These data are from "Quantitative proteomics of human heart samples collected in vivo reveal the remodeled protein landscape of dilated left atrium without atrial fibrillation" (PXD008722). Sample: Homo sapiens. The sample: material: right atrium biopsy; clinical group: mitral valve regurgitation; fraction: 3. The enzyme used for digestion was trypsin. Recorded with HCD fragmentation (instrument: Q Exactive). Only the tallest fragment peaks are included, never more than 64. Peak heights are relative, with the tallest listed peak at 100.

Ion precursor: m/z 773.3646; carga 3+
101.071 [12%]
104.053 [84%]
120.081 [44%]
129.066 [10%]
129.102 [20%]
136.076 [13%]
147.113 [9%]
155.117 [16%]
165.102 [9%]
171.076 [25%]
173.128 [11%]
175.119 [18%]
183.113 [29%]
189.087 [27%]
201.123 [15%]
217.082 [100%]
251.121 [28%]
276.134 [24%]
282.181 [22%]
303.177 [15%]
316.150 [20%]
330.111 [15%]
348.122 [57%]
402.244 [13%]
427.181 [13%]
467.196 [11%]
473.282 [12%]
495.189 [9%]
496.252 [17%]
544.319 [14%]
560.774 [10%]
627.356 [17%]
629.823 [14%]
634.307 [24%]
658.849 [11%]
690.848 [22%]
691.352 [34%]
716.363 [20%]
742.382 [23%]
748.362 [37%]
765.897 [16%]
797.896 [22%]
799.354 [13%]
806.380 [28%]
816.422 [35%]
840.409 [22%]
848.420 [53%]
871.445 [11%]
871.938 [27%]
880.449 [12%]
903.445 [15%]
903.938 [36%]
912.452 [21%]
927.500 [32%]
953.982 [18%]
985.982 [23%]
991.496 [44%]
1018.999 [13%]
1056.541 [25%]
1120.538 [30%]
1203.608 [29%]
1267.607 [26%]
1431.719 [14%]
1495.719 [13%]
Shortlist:
#1 TDMFQTVDLFEGKDM[+15.9949]AAVQR, 99%
Molecular formula: C99H156N26O34S2
Precursor error: +0.0 ppm
Share of listed intensity explained: 82%
Backbone bonds with an ion: 17 of 19
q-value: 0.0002
Organism: Homo sapiens
Neutral mass: 2317.072 Da
Residues whose order the peaks leave open: T1-D2, G12-K13
Interpreted peaks: b2+ = 217.082; imm M = 104.053; b3+ = 348.122; y15++ = 848.420; imm F = 120.081; y9+ = 991.496; y13++ = 748.362; y16-NH3++ = 903.938; y15-CH4SO++ = 816.422; y6+ = 691.352; y9-CH4SO+ = 927.500; y10+ = 1120.538; internal TV-H2O = 183.113; y11-CH4SO+ = 1203.608; y7+ = 806.380; a2+ = 189.087; y11+ = 1267.607; y10-CH4SO+ = 1056.541; internal FQ = 276.134; y11++ = 634.307; y17++ = 985.982; y7-CH4SO+ = 742.382; y14++ = 797.896; y12++ = 690.848; y16++ = 912.452; internal TVD = 316.150; y13-CH4SO++ = 716.363; y1+ = 175.119; y17-CH4SO++ = 953.982; y9++ = 496.252; y6-CH4SO+ = 627.356; y14-CH4SO++ = 765.897; b3-H2O+ = 330.111; internal TV = 201.123; y2+ = 303.177; y16-H2O++ = 903.445; y5+ = 544.319; y13-CH4SO+ = 1431.719; y13+ = 1495.719; y3+ = 402.244; y16-CH4SO++ = 880.449; y4+ = 473.282; imm Q = 101.071; internal TV-CO = 173.128; a4+ = 467.196; y12-CH4SO++ = 658.849; y10++ = 560.774; b4+ = 495.189